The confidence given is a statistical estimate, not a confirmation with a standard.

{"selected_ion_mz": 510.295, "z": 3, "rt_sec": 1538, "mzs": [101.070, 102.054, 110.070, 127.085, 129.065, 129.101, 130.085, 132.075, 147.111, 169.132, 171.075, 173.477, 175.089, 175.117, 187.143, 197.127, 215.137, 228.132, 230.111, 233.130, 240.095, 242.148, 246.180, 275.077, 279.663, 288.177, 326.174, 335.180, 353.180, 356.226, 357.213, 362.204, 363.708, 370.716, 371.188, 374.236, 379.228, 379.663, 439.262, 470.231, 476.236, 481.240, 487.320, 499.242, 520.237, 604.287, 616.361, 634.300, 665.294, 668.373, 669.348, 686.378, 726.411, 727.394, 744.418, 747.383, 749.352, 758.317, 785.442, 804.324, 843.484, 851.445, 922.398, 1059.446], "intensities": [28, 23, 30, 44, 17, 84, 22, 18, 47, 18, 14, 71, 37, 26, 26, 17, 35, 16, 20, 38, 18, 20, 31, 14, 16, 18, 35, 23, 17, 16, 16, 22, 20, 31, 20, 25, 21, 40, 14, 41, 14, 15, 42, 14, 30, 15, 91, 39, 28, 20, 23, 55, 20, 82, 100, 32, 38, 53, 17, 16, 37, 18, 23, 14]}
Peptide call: KKAESQLQELQVK
Probability: 99%
Calculated mass: 1527.8621 Da; Matched intensity: 37%; Protein match: Myosin-9 (H4Q32_011762, A0ABQ8ML25); Organism: Labeo rohita; Measured neutral mass: 1527.863 Da
Labelled peaks: 147.11 = y1 | 246.18 = y2 | 374.24 = y3 | 487.32 = y4 | 616.36 = y5 | 744.42 = y6 | 129.10 = b2²⁺ | 785.44 = b7 | 130.09 = y1-NH3 | 356.23 = y3-H2O | 357.21 = y3-NH3 | 726.41 = y6-H2O | 727.39 = y6-NH3 | 363.71 = y6-H2O²⁺ | 439.26 = b4-H2O | 353.18 = LQE-H2O internal | 371.19 = LQE internal | 101.07 = Q immonium | 102.05 = E immonium

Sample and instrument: The sample originates from Labeo rohita. Recorded for this sample: material: intestine tissue; treatment: vehicle (PBS injection); time: 48 hours post infection. Proteolysis was carried out with trypsin. Instrument: Orbitrap Fusion (fragmentation by HCD).